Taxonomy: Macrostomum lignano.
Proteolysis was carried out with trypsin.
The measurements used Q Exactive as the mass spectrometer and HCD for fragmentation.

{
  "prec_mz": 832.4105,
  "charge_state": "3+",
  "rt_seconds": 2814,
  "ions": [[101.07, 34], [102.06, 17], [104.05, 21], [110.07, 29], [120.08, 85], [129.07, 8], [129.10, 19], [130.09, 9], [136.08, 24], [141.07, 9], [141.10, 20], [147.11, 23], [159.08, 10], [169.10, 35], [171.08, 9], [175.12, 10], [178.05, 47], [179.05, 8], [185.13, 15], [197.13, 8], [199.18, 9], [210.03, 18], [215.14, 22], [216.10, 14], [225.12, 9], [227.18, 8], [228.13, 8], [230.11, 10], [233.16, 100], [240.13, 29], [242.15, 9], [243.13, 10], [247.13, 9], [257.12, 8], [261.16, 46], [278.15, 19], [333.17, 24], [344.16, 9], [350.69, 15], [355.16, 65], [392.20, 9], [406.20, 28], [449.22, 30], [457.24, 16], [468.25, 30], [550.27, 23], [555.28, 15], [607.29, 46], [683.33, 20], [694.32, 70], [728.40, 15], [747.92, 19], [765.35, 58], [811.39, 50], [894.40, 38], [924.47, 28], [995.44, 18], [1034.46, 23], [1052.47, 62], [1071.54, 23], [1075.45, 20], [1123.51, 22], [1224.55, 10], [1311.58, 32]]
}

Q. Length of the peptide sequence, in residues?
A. Peptide length = 25 residues.

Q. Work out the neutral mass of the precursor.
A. Applying (m/z − 1.00728) × 3 yields 2494.210 Da.

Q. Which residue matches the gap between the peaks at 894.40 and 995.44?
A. gap=101.04; residue=threonine (T); residue mass=101.05

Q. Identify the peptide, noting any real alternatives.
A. IFPAADLSQQISTAGTEASGTGNMK
Probability: 0.99

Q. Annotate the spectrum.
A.
233.16,a2
120.08,Imm-F
694.32,y7
355.16,internal PAAD
1052.47,y11
765.35,y8
607.29,y6
261.16,b2
894.40,y9
169.10,internal PA
101.07,Imm-Q
1311.58,y14
468.25,internal PAADL
449.22,y4
240.13,internal PAA
550.27,y5
1034.46,y11-H2O
1071.54,b10
147.11,y1
1123.51,y12
104.05,Imm-M
141.10,internal PA-CO
129.10,y1-H2O
278.15,y2
995.44,y10
102.06,Imm-E
457.24,internal LSQQ
555.28,internal PAADLS
728.40,b7
216.10,internal SQ
230.11,internal TAG
1224.55,y13
159.08,internal GT
130.09,y1-NH3
392.20,y3
344.16,internal SQQ
141.07,internal GT-H2O
242.15,internal QI
129.07,internal AG
257.12,internal QQ

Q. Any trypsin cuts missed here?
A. The peptide contains none.

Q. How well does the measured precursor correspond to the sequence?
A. Error +3.5 ppm vs. calculated m/z 832.4076.

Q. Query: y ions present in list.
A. y1, y2, y3, y4, y5, y6, y7, y8, y9, y10, y11, y12, y13 and y14.

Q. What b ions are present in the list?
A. b2, b7 and b10.